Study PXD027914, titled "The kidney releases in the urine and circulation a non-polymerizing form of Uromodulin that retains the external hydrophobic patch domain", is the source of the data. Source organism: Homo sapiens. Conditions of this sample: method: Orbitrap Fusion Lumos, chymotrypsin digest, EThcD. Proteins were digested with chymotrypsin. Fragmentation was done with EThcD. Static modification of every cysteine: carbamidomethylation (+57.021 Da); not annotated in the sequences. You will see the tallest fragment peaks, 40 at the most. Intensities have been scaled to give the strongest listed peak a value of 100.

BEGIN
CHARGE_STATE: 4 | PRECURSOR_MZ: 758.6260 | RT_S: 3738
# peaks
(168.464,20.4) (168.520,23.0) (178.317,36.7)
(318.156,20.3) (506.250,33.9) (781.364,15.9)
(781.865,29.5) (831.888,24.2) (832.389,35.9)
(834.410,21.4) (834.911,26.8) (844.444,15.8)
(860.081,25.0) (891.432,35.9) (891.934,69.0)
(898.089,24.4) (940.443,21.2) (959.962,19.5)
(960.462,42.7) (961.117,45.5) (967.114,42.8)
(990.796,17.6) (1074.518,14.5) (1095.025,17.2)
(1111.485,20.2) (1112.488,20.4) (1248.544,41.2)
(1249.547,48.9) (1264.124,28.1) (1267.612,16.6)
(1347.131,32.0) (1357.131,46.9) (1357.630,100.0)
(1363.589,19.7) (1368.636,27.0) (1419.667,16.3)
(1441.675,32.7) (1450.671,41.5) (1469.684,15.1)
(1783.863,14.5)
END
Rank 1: M[Oxidation]QRGQPLSPEKYVTSAPMPEPQAPGRY
Probability correct: 60%
Neutral mass: 3030.475 Da
Ions assigned:
z20 2+: 1095.025
z23 2+: 1264.124
c4: 506.250
c7: 844.444